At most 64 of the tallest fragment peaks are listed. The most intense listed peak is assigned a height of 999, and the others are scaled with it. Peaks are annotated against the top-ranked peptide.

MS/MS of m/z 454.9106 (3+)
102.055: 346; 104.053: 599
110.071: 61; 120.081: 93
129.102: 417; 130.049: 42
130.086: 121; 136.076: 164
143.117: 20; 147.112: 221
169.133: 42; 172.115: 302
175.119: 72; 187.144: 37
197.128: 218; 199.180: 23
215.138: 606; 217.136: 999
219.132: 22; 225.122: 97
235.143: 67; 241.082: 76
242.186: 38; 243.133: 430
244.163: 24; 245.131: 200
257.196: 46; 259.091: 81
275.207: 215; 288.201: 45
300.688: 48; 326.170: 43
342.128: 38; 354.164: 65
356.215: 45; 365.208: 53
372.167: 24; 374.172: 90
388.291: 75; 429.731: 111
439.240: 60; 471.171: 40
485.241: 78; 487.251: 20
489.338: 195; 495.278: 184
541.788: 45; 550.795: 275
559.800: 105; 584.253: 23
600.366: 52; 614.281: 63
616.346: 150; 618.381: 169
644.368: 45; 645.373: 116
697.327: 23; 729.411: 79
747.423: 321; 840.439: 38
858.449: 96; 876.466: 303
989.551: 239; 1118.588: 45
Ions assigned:
immonium E 102.055
immonium M 104.053
y1-H2O 129.102
y1-NH3 130.086
y1 147.112
int TI-CO 187.144
int TI-H2O 197.128
int TI 215.138
a2 217.136
int LE-H2O 225.122
int EE-H2O 241.082
int IK 242.186
int LE 243.133
b2 245.131
y2-H2O 257.196
int EE 259.091
y2 275.207
y5-H2O++ 300.688
int LEL 356.215
y6-H2O++ 365.208
b3 374.172
y3 388.291
y7-H2O++ 429.731
y4 489.338
y8++ 495.278
y9-H2O++ 550.795
y9++ 559.800
y5-H2O 600.366
y10++ 616.346
y5 618.381
y6-H2O 729.411
y6 747.423
y7-H2O 858.449
y7 876.466
y8 989.551
y9 1118.588
Sequences that fit:
#1 MLELEEETIKK: 0.99
Precursor mass error: -0.9 ppm
Intensity explained: 81%
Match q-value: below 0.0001
Precursor neutral mass: 1361.710 Da

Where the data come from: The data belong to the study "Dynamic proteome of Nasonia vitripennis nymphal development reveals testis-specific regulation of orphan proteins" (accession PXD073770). Origin (species): Nasonia vitripennis. Digestion: trypsin. Source instrument: Q Exactive HF.